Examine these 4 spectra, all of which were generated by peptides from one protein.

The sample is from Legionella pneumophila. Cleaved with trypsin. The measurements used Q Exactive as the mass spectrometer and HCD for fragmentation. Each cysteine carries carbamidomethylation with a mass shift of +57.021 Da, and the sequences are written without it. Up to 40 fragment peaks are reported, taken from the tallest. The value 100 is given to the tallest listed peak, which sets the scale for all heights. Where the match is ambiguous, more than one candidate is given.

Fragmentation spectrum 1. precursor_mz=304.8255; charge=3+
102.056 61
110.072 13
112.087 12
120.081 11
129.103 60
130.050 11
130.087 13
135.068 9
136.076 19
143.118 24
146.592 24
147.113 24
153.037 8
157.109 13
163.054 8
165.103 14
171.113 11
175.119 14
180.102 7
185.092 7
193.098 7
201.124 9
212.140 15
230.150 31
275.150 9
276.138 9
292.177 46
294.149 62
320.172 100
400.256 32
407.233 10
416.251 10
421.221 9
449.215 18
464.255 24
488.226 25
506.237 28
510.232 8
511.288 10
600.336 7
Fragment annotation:
- 320.172: b2
- 294.149: y2
- 102.056: Imm-E
- 129.103: y1-H2O
- 292.177: a2
- 400.256: y4-CH4SO
- 230.150: y2-CH4SO
- 506.237: b4
- 488.226: b4-H2O
- 147.113: y1
- 464.255: y4
- 143.118: GI-CO internal
- 136.076: Imm-Y
- 449.215: b3
- 130.087: y1-NH3
- 112.087: Imm-R-NH3
- 171.113: GI internal
- 407.233: y3
- 421.221: a3
- 276.138: y2-H2O
Rank 1: RYEGIM[Oxidation]K
P(correct): 99%

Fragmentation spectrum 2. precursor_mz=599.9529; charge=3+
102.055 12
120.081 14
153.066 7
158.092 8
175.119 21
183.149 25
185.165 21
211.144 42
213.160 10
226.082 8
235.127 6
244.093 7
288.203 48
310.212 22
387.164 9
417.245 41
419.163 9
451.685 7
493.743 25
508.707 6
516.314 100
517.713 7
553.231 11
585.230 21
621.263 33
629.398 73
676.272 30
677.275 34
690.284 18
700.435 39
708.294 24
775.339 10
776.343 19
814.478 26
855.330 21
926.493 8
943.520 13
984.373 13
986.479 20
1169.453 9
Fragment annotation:
- 516.314: y4
- 629.398: y5
- 288.203: y2
- 417.245: y3
- 700.435: y6
- 621.263: b5
- 814.478: y7
- 708.294: b6
- 175.119: y1
- 185.165: LV-CO internal
- 855.330: b7
- 585.230: b10(2+)
- 690.284: b6-H2O
- 120.081: Imm-F
- 984.373: b8
- 943.520: y8
- 102.055: Imm-E
- 213.160: LV internal
- 419.163: b7-H2O(2+)
- 1169.453: b10
- 226.082: EN-H2O internal
- 158.092: y1-NH3
- 926.493: y8-NH3
- 244.093: EN internal
Rank 1: FRDSDSM[Oxidation]ENALVELR
P(correct): 99%

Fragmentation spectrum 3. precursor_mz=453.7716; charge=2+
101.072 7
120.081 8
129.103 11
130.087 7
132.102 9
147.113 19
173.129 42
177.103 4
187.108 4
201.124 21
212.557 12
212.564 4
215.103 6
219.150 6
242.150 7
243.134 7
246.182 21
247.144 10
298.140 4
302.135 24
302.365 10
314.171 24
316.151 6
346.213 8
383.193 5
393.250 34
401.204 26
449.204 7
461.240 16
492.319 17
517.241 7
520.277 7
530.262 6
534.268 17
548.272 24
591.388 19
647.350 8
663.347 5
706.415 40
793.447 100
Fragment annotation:
- 793.447: y7
- 173.129: a2
- 706.415: y6
- 393.250: y3
- 401.204: SDVV internal
- 314.171: DVV internal
- 302.135: SDV internal
- 201.124: b2
- 246.182: y2
- 147.113: y1
- 591.388: y5
- 492.319: y4
- 461.240: DVVF internal
- 129.103: y1-H2O
- 247.144: VF internal
- 120.081: Imm-F
- 346.213: VVF internal
- 130.087: y1-NH3
- 215.103: DV internal
- 219.150: VF-CO internal
- 316.151: b3
- 187.108: DV-CO internal
- 298.140: b3-H2O
Rank 1: ISDVVFVK
P(correct): 99%

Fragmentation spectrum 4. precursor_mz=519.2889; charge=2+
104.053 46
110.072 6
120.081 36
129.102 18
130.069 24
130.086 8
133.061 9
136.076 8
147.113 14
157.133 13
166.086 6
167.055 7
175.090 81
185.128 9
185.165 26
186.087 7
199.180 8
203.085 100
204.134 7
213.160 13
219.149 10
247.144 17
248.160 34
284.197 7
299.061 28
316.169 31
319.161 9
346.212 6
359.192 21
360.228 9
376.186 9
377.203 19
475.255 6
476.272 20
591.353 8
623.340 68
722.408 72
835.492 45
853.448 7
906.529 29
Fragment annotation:
- 203.085: b2
- 175.090: a2
- 722.408: y6
- 623.340: y5
- 104.053: Imm-M
- 835.492: y7
- 120.081: Imm-F
- 248.160: y2
- 316.169: b3
- 906.529: y8
- 185.165: IV-CO internal
- 359.192: y3-H2O
- 476.272: y4
- 377.203: y3
- 129.102: y1-H2O
- 247.144: VF internal
- 147.113: y1
- 213.160: IV internal
- 157.133: AI-CO internal
- 219.149: VF-CO internal
- 185.128: AI internal
- 376.186: FVE internal
- 360.228: IVF internal
- 130.086: y1-NH3
- 284.197: AIV internal
- 475.255: VFVE internal
- 346.212: VFV internal
Rank 1: MAIVFVETK
P(correct): 99%

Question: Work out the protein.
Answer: Protein translocase subunit SecD (secD, A0A128WSD9).

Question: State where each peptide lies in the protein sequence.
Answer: RYEGIMK (145-151), FRDSDSMENALVELR (179-193), ISDVVFVK (196-203), MAIVFVETK (366-374).

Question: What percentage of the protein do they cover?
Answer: Together they cover 39 out of 618 residues (6%).